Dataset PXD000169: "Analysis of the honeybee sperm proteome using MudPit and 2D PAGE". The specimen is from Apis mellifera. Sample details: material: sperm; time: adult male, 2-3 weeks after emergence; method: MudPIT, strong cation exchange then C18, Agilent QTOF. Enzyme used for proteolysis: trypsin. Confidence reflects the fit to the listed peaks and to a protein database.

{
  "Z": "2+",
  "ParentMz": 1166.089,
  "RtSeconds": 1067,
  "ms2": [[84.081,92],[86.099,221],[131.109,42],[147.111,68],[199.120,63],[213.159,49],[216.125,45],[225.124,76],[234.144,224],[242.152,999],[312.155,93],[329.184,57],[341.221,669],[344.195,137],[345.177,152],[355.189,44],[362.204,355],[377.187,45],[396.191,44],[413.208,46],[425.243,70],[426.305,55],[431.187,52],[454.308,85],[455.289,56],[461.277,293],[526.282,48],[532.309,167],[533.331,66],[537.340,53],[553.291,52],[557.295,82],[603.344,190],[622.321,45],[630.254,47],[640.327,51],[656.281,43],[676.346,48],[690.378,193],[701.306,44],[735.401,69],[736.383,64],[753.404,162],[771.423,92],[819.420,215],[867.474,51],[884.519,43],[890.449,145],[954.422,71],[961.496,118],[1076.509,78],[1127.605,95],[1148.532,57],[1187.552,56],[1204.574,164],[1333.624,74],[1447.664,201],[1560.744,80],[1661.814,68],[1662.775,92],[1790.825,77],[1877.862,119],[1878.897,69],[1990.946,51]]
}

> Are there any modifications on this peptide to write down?
The answer is no.

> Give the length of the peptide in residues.
Its length is 22 residues.

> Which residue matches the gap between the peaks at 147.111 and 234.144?
They sit 87.033 apart, and that matches serine (S) (residue mass 87.032).

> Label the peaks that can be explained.
147.111: y(1)
234.144: y(2)
362.204: y(3)
461.277: y(4)
532.309: y(5)
603.344: y(6)
690.378: y(7)
819.420: y(8)
890.449: y(9)
961.496: y(10)
1076.509: y(11)
1204.574: y(12)
1333.624: y(13)
1447.664: y(14)
1560.744: y(15)
1661.814: y(16)
1790.825: y(17)
1877.862: y(18)
1990.946: y(19)
242.152: b(2)
341.221: b(3)
454.308: b(4)
771.423: b(7)
884.519: b(8)
1127.605: b(10)
344.195: y(3)-H2O
345.177: y(3)-NH3
1187.552: y(12)-NH3
225.124: b(2)-NH3
753.404: b(7)-H2O
867.474: b(8)-NH3
426.305: a(4)
213.159: internal VI
329.184: internal TLN
84.081: K-NH3 immonium
86.099: L/I immonium

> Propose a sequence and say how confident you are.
{"IQVISETLNEQDAAESAAVQSK": "99%"}

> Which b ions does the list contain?
b2, b3, b4, b7, b8 and b10.

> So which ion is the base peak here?
Ion: b(2). m/z: 242.152. Corresponds to the first 2 residues (IQ), charge 1+.